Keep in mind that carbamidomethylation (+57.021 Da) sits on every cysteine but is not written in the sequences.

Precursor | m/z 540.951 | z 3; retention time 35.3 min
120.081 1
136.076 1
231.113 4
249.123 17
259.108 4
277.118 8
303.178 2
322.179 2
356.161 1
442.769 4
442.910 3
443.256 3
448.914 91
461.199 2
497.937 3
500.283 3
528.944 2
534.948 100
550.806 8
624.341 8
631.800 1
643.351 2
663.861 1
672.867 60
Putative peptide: EFPFTDLKPKDAGR [0.99]
Mods: none; Formula: C74H113N19O22; Calculated mass: 1619.8308 Da; Matched intensity: 95%; Bonds covered: 8 of 13; Measured neutral mass: 1619.831 Da
Peak identities: [(534.948, "precursor-H2O+++"), (448.914, "y12+++"), (672.867, "y12++"), (249.123, "a2"), (277.118, "b2"), (550.806, "y10++"), (624.341, "y11++"), (442.769, "y8++"), (259.108, "b2-H2O"), (497.937, "y13+++"), (500.283, "y9++"), (643.351, "y6"), (322.179, "y6++"), (303.178, "y3"), (120.081, "imm F"), (356.161, "b3-H2O"), (663.861, "y12-H2O++")]

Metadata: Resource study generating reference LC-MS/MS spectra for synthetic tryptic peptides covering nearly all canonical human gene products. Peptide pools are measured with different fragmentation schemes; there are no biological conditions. Sample details: run type: standard. Peptide fragmentation: HCD. Origin: chemical peptide synthesis.